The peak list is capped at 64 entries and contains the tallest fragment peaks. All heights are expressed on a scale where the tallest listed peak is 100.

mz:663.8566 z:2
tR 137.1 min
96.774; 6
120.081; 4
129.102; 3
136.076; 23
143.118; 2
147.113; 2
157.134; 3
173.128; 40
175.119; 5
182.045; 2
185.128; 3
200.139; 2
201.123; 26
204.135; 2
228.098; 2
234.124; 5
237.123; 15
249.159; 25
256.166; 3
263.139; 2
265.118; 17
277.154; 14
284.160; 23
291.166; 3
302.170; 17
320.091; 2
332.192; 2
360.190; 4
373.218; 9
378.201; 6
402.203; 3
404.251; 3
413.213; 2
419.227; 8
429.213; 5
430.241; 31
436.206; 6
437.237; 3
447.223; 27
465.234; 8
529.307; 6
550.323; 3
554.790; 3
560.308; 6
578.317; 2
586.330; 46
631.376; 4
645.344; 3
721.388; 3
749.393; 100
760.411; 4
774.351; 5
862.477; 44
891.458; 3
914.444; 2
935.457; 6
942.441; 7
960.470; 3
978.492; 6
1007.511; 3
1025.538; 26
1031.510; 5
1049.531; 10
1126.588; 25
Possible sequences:
* SLTYIYGVGPTR, 0.99
Chemical formula: C61H95N15O18; Bond coverage: 9 of 11; Measured neutral mass: 1325.699 Da; Residues whose order the peaks leave open: S1-L2, P10-T11
Annotation: 175.119 y1+ +R, 373.218 y3+ +PT, 430.241 y4+ +G, 529.307 y5+ +V, 586.330 y6+ +G, 749.393 y7+ +Y, 862.477 y8+ +I, 1025.538 y9+ +Y, 1126.588 y10+ +T, 201.123 b2+ +SL, 302.170 b3+ +T, 465.234 b4+ +Y, 578.317 b5+ +I, 413.213 y4-NH3+, 554.790 y10-H2O++, 284.160 b3-H2O+, 447.223 b4-H2O+, 560.308 b5-H2O+, 173.128 a2+, 437.237 a4+, 550.323 a5+, 237.123 internal TY-CO, 249.159 internal YI-CO, 265.118 internal TY, 277.154 internal YI, 360.190 internal LTY-H2O, 378.201 internal LTY, 136.076 imm. Y

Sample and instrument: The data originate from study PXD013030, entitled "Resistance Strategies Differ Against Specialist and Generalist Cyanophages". Sample details: organism: Synechococcus; treatment: cyanophage infection. Peptides were produced with trypsin as the protease. Data were collected with HCD fragmentation on Q Exactive.